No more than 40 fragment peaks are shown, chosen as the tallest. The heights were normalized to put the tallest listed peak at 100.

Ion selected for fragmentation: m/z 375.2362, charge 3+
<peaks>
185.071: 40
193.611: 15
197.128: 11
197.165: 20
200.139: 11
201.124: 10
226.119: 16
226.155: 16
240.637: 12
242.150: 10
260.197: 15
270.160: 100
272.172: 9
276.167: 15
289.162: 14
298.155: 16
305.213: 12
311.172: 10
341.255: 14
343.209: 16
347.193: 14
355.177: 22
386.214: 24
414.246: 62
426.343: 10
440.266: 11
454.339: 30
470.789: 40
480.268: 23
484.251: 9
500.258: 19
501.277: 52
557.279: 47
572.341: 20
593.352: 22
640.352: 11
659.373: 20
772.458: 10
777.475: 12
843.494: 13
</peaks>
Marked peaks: 289.162: y2 +NR, 386.214: y3 +P, 193.611: y3²⁺, 500.258: y5 +GG, 557.279: y6 +G, 341.255: b3 +KVI, 454.339: b4 +I, 426.343: a4
Best hit: KVIILGGGPNR
Estimated confidence: 99%
Next best: none
Mods: none | Mass error: -0.5 ppm | Matched intensity: 20% | From protein: Carbamoyl-phosphate synthase, large subunit (carB2, Q8KC34) | Location: 95-105
Probable co-eluting peptide: M(ox)AMALLHAPR [z=3] - 272.172: y2, 343.209: y3, 480.268: y4, 593.352: y5, 777.475: y7

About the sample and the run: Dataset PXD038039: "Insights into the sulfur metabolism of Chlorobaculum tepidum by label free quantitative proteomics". This one is from Chlorobaculum tepidum TLS. Sample details: material: whole cell lysate; time: 40 hours post incubation. Cleavage enzyme: trypsin. Fragmentation used: HCD.